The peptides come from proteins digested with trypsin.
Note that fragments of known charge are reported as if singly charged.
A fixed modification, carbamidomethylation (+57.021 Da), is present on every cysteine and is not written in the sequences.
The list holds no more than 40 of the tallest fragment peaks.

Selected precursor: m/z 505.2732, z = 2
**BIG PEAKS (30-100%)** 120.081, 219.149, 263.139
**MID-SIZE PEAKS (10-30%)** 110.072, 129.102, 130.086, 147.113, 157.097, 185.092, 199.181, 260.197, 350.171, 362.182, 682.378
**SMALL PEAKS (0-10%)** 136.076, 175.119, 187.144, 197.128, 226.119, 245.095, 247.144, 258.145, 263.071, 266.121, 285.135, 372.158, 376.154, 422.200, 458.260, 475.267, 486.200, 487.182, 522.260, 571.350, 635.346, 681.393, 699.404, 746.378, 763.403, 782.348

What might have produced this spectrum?
FVQLM(+15.99)DIK 99%

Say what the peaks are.
imm. F (120.08), a2+ (219.15), y1-H2O+ (129.10), y1+ (147.11), y2+ (260.20), y1-NH3+ (130.09), y6-NH3+ (746.38), y6-CH4SO+ (699.40), y6+ (763.40), y5+ (635.35), b2+ (247.14), y4+ (522.26), y5-CH4SO+ (571.35), int(LM(+15.99)D) (376.15), int(M(+15.99)D) (263.07), y4-CH4SO+ (458.26)

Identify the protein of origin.
HEAT repeat-containing protein 1 (LOC118273315, A0A9R0DAE5, Spodoptera frugiperda), residues 148 to 155.

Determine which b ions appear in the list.
b2.

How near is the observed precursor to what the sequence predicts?
From the calculated m/z, 505.2730, an error of +0.4 ppm follows.

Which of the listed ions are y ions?
y1, y2, y4, y5 and y6.